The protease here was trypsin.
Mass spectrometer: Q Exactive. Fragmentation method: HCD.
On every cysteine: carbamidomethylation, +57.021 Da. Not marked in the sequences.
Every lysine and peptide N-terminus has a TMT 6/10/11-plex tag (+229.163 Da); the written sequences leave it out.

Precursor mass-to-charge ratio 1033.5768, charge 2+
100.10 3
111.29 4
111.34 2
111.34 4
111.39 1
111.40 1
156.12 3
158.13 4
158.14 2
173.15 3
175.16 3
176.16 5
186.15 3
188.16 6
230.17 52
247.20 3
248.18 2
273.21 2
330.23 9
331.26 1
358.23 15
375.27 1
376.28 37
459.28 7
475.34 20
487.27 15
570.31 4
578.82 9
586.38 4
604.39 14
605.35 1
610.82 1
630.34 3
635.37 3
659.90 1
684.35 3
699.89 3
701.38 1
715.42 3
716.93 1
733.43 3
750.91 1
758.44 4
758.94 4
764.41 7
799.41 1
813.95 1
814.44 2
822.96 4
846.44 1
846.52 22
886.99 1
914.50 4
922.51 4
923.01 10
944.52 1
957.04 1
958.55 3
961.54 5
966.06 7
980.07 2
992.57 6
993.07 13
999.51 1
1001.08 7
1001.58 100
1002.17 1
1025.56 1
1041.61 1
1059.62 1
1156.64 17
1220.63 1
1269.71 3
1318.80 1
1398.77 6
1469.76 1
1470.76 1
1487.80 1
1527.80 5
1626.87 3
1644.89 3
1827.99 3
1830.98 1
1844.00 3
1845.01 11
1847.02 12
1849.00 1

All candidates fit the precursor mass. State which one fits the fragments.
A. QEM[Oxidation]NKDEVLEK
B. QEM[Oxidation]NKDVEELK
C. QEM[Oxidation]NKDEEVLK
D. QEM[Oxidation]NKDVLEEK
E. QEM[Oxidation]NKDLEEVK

E
b and y ions matched to peaks: 10 for A, 10 for B, 10 for C, 10 for D and 13 for E.

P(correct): 99%
Explained peaks:
376.28	y1
475.34	y2
604.39	y3
733.43	y4
846.52	y5
961.54	y6
1318.80	y7
659.90	y7 2+
716.93	y8 2+
358.23	b1
487.27	b2
1220.63	b6
610.82	b6 2+
586.38	y3-H2O
715.42	y4-H2O
570.31	b3-CH4SO
684.35	b4-CH4SO
1041.61	b5-CH4SO
1156.64	b6-CH4SO
1398.77	b8-CH4SO
1527.80	b9-CH4SO
1626.87	b10-CH4SO
330.23	a1
459.28	a2
1001.58	precursor-CH4SO 2+
230.17	tag ion